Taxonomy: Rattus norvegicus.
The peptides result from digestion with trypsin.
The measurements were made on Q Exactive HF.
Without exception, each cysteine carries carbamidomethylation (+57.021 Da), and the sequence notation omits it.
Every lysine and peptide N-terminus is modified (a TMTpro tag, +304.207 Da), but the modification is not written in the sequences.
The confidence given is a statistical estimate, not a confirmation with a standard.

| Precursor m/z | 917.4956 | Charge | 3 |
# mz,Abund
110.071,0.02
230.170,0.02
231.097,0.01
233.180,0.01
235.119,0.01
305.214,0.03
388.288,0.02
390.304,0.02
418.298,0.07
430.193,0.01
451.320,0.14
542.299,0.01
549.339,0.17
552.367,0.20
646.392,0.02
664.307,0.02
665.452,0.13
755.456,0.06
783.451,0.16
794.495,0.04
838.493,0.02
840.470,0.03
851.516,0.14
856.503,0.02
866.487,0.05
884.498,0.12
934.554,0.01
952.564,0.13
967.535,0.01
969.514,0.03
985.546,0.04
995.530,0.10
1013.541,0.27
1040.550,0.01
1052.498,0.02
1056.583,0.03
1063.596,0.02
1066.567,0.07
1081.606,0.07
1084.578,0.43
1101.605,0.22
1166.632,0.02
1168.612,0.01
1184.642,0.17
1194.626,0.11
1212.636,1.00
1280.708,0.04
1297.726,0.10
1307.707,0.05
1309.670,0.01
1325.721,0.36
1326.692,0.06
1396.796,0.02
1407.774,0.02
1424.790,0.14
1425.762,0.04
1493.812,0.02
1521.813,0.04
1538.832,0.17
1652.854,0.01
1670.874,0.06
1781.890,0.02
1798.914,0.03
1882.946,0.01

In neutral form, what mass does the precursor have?
Take the m/z, subtract 1.00728, multiply what remains by 3, and you get 2749.465 Da.

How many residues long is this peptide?
Length: 19 residues.

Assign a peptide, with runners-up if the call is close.
IMPHTEAQIVNMETGELTK [99%]

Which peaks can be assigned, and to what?
y1 +K = 451.32; y2 +T = 552.37; y3 +L = 665.45; y4 +E = 794.50; y5 +G = 851.52; y6 +T = 952.56; y7 +E = 1081.61; y9 +NM = 1326.69; y10 +V = 1425.76; b1 +I = 418.30; b2 +M = 549.34; b3 +P = 646.39; b4 +H = 783.45; b5 +T = 884.50; b6 +E = 1013.54; b7 +A = 1084.58; b8 +Q = 1212.64; b9 +I = 1325.72; b10 +V = 1424.79; b11 +N = 1538.83; b13 +ME = 1798.91; y6-H2O = 934.55; y7-H2O = 1063.60; y9-NH3 = 1309.67; b5-H2O = 866.49; b6-H2O = 995.53; b7-H2O = 1066.57; b8-H2O = 1194.63; b9-H2O = 1307.71; b10-NH3 = 1407.77; b11-NH3 = 1521.81; b12-NH3 = 1652.85; b13-NH3 = 1781.89; b14-NH3 = 1882.95; a1 = 390.30; a4 = 755.46; a5 = 856.50; a6 = 985.55; a7 = 1056.58; a8 = 1184.64; a9 = 1297.73; a10 = 1396.80; TE internal = 231.10; PH internal = 235.12; TEAQ internal = 430.19; PHTEAQ internal = 664.31; imm. H = 110.07; whole tag = 305.21

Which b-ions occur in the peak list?
b1, b2, b3, b4, b5, b6, b7, b8, b9, b10, b11 and b13.

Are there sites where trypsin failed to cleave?
None present.

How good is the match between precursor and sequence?
The mass error is +0.4 ppm, as the calculated m/z is 917.4953.